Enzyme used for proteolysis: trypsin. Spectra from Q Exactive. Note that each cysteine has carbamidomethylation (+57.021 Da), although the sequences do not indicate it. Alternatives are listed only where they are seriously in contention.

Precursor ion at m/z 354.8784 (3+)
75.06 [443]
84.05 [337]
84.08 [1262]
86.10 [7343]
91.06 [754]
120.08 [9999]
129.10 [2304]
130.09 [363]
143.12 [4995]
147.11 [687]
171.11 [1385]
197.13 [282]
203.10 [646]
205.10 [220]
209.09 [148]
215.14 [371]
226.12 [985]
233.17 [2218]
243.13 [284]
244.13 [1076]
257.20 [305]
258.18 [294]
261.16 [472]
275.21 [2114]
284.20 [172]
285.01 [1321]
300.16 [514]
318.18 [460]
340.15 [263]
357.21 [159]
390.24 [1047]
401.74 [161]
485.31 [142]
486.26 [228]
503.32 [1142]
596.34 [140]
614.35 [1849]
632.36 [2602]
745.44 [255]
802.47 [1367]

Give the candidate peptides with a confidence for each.
FLGIEIDKK (firm, 98%)

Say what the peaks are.
84.05: Imm-E-H2O
84.08: Imm-K-NH3
86.10: Imm-L/I
120.08: Imm-F
129.10: y1-H2O
130.09: y1-NH3
143.12: internal LG-CO
147.11: y1
171.11: internal LG
215.14: internal IE-CO
233.17: a2
243.13: internal IE
244.13: internal DK
257.20: y2-H2O
258.18: y2-NH3
261.16: b2
275.21: y2
284.20: internal LGI
300.16: internal GIE
318.18: b3
357.21: internal IDK
390.24: y3
401.74: y7²⁺
485.31: y4-H2O
486.26: internal EIDK
503.32: y4
614.35: y5-H2O
632.36: y5
745.44: y6
802.47: y7

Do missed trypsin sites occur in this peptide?
The chain stayed uncut after K8, which makes 1.

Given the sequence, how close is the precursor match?
The calculated m/z equals 354.8780; accordingly, the error equals +1.2 ppm.

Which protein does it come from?
Methyltransferase (FUT82_07570, A0A0B7H050, Treponema phagedenis), residues 218 to 226.